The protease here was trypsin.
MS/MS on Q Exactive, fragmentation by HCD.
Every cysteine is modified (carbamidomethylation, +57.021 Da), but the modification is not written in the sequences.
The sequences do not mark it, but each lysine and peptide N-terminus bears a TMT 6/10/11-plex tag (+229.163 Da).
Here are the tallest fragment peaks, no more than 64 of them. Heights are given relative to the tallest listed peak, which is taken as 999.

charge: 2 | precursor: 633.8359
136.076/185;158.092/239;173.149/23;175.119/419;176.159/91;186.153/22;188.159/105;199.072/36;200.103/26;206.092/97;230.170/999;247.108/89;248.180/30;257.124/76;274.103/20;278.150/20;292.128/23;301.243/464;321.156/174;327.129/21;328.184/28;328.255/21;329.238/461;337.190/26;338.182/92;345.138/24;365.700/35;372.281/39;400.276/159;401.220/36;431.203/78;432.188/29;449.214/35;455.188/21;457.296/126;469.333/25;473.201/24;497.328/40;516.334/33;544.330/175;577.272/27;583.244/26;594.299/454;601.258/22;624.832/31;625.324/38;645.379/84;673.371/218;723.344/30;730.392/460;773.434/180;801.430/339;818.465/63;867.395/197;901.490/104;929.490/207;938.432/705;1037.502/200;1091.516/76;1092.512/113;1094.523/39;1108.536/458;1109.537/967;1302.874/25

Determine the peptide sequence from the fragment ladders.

For the precursor at m/z 633.8359 in charge state 2+, the neutral mass is 1265.657 Da.

y ions: C-terminus first, starting mass water plus a proton (19.018):
y1 175.119: +156.101 = R
y2 338.182: +163.063 = Y
y(n) 594.299: +256.117 = possibly Q + Q
y(n) 723.344: +129.045 = E
y(n) 867.395: +144.051 = a gap (could be G + S, in either order)
y(n) 938.432: +71.037 = A
Step from the last y ion to MH+: 328.23 = V with the terminal +229.16

b series, read from the N-terminus, beginning at a proton (1.007):
b1 329.238: +328.231 = V with the terminal +229.16
b2 400.276: +71.038 = A
b3 457.296: +57.020 = G
b4 544.330: +87.034 = S
b5 673.371: +129.041 = E
b6 730.392: +57.021 = G
b7 801.430: +71.038 = A
b8 929.490: +128.060 = Q
Between the last b ion and the whole peptide (MH+ - H2O): 319.16 = a gap (could be R + Y, in either order)

Spectrum assigned to VAGSEGAQYR (calc. 1265.657 Da).

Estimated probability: 0.99
Peak assignments: {"Imm-Y": 136.076, "y1-NH3": 158.092, "y1": 175.119, "int. AQ": 200.103, "cleaved tag": 230.170, "int. GAQ": 257.124, "int. GSE": 274.103, "int. QY": 292.128, "a1": 301.243, "y2-NH3": 321.156, "b1": 329.238, "y2": 338.182, "int. AGSE": 345.138, "a2": 372.281, "b2": 400.276, "y3-NH3": 449.214, "b3": 457.296, "a4": 516.334, "b4": 544.330, "y5-NH3": 577.272, "y5": 594.299, "p-H2O^2+": 624.832, "p-NH3^2+": 625.324, "a5": 645.379, "b5": 673.371, "y6": 723.344, "b6": 730.392, "a7": 773.434, "b7": 801.430, "y8": 867.395, "a8": 901.490, "b8": 929.490, "y9": 938.432}